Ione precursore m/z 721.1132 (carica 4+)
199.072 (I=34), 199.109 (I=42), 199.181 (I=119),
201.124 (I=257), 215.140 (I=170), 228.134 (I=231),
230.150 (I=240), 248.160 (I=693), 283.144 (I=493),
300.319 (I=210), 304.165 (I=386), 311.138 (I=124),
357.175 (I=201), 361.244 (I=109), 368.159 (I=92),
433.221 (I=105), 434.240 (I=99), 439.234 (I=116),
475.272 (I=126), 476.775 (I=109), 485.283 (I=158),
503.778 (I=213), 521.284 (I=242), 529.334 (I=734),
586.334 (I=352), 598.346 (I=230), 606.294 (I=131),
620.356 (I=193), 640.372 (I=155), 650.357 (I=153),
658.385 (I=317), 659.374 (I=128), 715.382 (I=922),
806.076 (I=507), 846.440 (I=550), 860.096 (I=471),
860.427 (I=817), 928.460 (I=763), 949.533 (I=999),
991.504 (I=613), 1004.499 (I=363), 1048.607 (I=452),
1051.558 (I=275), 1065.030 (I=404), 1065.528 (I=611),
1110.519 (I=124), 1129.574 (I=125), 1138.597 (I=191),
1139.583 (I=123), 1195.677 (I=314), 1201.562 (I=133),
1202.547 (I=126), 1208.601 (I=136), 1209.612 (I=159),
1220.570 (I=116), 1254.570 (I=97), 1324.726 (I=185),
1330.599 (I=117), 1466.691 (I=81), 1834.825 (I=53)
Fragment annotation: 248.16 is y2 | 361.24 is y3 | 529.33 is y5 | 658.39 is y6 | 949.53 is y8 | 475.27 is y8^2 | 1048.61 is y9 | 1195.68 is y10 | 598.35 is y10^2 | 1324.73 is y11 | 991.50 is y17^2 | 1065.03 is y18^2 | 860.10 is y22^3 | 304.17 is b3 | 230.15 is y2-18 | 640.37 is y6-18 | 368.16 is internal GFY | 434.24 is internal GTKF | 860.43 is y22^3 M+1 | 1065.53 is y18^2 M+1
Match: VGFYGTKFGDLDEQEFVYKEPAITK, 0.90
Chemical formula: C135H197N29O41 | Mass error: +0.5 ppm | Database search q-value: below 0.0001 | Protein: Dedicator of cytokinesis protein 7 (Dock7, Q8R1A4) | Protein's organism: Mus musculus | Order taken from the database: V1-F3, Y4-K7, G9-Q14, Y18-K19, P21-A22, T24-K25

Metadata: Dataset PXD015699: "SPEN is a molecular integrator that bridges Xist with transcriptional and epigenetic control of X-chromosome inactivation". Taxonomy: Mus musculus. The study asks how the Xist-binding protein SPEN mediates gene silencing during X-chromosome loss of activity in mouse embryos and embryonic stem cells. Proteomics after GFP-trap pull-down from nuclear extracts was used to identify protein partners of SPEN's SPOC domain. Sample conditions: material: nuclear extract; extract: GFP-trap immunoprecipitate. enzyme=trypsin. Instrument = Q Exactive HF-X; fragmentation = HCD.